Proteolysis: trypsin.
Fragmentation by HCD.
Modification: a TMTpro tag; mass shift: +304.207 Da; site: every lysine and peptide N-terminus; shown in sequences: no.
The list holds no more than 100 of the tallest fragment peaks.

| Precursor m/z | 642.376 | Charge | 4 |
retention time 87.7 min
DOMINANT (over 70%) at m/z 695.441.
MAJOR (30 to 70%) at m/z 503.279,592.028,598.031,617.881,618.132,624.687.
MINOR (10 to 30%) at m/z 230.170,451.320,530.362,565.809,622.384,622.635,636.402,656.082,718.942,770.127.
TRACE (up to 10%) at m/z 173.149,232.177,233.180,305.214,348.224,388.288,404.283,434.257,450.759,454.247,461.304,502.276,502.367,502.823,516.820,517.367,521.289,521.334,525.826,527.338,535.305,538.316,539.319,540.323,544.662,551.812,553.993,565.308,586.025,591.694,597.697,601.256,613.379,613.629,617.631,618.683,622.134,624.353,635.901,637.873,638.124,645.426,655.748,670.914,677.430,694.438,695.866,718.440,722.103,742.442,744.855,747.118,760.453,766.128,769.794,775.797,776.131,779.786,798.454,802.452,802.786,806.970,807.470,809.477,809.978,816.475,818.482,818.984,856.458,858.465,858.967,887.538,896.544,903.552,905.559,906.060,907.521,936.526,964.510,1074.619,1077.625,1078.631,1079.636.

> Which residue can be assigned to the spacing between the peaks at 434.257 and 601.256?
Gap: 166.999 | Match: serine (S) with phosphorylation | Residue mass: 166.998

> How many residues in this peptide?
Residues: 11.

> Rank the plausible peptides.
1. ES(+79.97)PKPKPDPFK (95%)

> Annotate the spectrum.
695.44 = y3, 624.69 = b8+++, 503.28 = b2-H3PO4, 618.13 = prec-H3PO4++++ M+1, 617.88 = prec-H3PO4++++, 656.08 = y9+++, 718.94 = y7++, 565.81 = b4++, 451.32 = y1, 530.36 = int. PK, 907.52 = y5, 553.99 = b6+++, 305.21 = whole tag, 742.44 = int. PKPD, 434.26 = b1, 516.82 = b4-H3PO4++, 601.26 = b2, 887.54 = b8-H3PO4++, 348.22 = y3++, 638.12 = prec-NH3++++, 637.87 = prec-H2O++++, 677.43 = y3-H2O, 936.53 = b8++, 502.37 = int. PK-CO

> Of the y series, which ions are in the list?
y1, y3, y5, y7 and y9.

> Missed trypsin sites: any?
None were missed.

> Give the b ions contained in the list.
b1, b2, b4, b6 and b8.

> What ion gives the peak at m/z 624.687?
Ion: b8+++. m/z: 624.687. Corresponds to the first 8 residues (ESPKPKPD), charge 3+.